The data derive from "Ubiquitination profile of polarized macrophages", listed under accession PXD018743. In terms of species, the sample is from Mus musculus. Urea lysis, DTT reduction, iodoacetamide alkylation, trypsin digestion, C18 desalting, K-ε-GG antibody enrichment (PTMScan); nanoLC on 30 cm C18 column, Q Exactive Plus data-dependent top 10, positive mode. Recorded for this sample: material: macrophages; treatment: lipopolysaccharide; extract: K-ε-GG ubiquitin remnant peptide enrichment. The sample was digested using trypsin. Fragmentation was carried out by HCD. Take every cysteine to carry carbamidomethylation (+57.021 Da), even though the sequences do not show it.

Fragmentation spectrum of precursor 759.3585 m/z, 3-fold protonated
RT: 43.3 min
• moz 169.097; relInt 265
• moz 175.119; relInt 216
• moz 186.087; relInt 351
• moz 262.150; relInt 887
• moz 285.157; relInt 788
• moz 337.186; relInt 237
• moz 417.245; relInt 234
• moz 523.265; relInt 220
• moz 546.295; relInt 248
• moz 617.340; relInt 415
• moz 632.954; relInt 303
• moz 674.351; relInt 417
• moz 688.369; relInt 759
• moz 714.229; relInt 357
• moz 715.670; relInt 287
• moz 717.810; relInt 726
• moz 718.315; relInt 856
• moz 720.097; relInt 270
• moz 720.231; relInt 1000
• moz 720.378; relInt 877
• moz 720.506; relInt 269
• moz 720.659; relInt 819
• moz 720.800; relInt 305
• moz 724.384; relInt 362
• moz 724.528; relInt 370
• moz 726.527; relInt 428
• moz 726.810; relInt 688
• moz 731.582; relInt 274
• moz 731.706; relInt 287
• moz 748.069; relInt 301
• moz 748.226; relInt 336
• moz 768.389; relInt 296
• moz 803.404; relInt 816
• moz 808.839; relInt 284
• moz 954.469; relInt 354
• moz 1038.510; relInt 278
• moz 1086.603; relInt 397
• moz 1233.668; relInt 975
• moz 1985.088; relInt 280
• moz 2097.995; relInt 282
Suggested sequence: IQHLEFSCSEK(+114.04)EQEIER (confidence 0.90)
Monoisotopic mass: 2275.0539 Da | Precursor error: -0.1 ppm | Bond coverage: 7 of 16 | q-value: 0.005 | Source protein: Voltage-gated hydrogen channel 1 (Hvcn1, Q3U2S8) | Protein's organism: Mus musculus | Observed mass: 2275.054 Da | Order not shown by the fragments: I1-F6, S7-E10, I15-E16
Annotated peaks: 175.119 y1, 417.245 y3, 523.265 y7^2+, 546.295 y4, 674.351 y5, 768.389 b6, 803.404 y6